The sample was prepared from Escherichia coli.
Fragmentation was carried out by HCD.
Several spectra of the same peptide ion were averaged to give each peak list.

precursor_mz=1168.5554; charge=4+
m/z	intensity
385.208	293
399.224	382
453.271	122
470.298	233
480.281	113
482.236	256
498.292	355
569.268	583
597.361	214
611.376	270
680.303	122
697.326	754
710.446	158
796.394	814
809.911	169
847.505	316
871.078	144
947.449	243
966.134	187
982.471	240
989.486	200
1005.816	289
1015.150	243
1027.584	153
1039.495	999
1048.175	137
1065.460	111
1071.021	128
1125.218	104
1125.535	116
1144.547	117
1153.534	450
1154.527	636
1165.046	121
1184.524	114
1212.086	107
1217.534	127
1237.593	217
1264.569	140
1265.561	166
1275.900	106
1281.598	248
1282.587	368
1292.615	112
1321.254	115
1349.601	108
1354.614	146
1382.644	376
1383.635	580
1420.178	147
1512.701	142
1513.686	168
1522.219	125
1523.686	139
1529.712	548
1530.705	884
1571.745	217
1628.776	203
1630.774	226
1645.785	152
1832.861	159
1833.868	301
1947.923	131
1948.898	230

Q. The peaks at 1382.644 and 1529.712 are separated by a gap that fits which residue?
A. The residue matching the gap of 147.068 is phenylalanine (F), residue mass 147.068.

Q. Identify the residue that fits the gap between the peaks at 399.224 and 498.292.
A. Gap: 99.068 | Match: valine (V) | Residue mass: 99.068

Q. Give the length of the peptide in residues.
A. 41 residues long.

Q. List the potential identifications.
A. LGLDVLVHGEAERNDMVEYFGEHLDGFVFTQNGWVQSYGSR - 0.99

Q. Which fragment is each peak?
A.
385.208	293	int. GLDV
399.224	382	b4
453.271	122	none
470.298	233	a5
480.281	113	b5-H2O
482.236	256	y4
498.292	355	b5
569.268	583	y5
597.361	214	none
611.376	270	b6
680.303	122	y6-NH3
697.326	754	y6
710.446	158	b7
796.394	814	y7
809.911	169	b15²⁺
847.505	316	b8
871.078	144	b23³⁺
947.449	243	none
966.134	187	b26³⁺
982.471	240	y8
989.486	200	b18²⁺
1005.816	289	none
1015.150	243	b27³⁺
1027.584	153	none
1039.495	999	y9
1048.175	137	b28³⁺
1065.460	111	none
1071.021	128	b19²⁺
1125.218	104	none
1125.535	116	none
1144.547	117	b20²⁺
1153.534	450	y10
1154.527	636	y10+i
1165.046	121	none
1184.524	114	none
1212.086	107	none
1217.534	127	none
1237.593	217	b22²⁺
1264.569	140	y11-NH3
1265.561	166	y11-NH3+i
1275.900	106	none
1281.598	248	y11
1282.587	368	y11+i
1292.615	112	b34³⁺
1321.254	115	y34³⁺
1349.601	108	none
1354.614	146	none
1382.644	376	y12
1383.635	580	y12+i
1420.178	147	b25²⁺
1512.701	142	y13-NH3
1513.686	168	b27-NH3²⁺
1522.219	125	b27²⁺
1523.686	139	none
1529.712	548	y13
1530.705	884	y13+i
1571.745	217	b28²⁺
1628.776	203	y14
1630.774	226	none
1645.785	152	none
1832.861	159	y16
1833.868	301	y16+i
1947.923	131	y17
1948.898	230	y17+i

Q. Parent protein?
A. 5-methyltetrahydropteroyltriglutamate--homocysteine methyltransferase (metE, P25665), residues 475 to 515.

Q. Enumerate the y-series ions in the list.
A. y4, y5, y6, y7, y8, y9, y10, y11, y12, y13, y14, y16, y17 and y34.

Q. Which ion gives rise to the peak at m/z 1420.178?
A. m/z 1420.178 is labelled b25²⁺, which refers to the first 25 residues (LGLDVLVHGEAERNDMVEYFGEHLD), charge 2+.

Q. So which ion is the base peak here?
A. That peak, m/z 1039.495, is y9: the last 9 residues (GWVQSYGSR), charge 1+.